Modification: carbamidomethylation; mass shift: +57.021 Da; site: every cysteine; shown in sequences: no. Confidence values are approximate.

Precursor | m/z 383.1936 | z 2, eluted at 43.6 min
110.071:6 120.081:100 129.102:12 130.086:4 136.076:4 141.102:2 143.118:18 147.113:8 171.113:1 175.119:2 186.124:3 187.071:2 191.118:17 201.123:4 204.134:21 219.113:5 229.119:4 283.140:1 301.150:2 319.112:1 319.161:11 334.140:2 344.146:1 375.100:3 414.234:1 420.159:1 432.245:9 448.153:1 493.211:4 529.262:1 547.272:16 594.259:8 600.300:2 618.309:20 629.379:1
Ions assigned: y1 +K = 147.113; y2 +G = 204.134; y3 +D = 319.161; y4 +L = 432.245; y5 +D = 547.272; y6 +A = 618.309; b2 +FA = 219.113; b3 +D = 334.140; y1-H2O = 129.102; y1-NH3 = 130.086; y2-H2O = 186.124; y3-H2O = 301.150; y4-H2O = 414.234; y5-H2O = 529.262; y6-H2O = 600.300; a2 = 191.118; internal AD = 187.071; internal DL-CO = 201.123; internal DL = 229.119; internal DLD = 344.146; immonium F = 120.081
Hits:
#1 FADLDGK: firm, 99%
Precursor mass error: +2.8 ppm

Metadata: enzyme=trypsin. Fragment spectra were generated by HCD and measured on Orbitrap Exploris 480.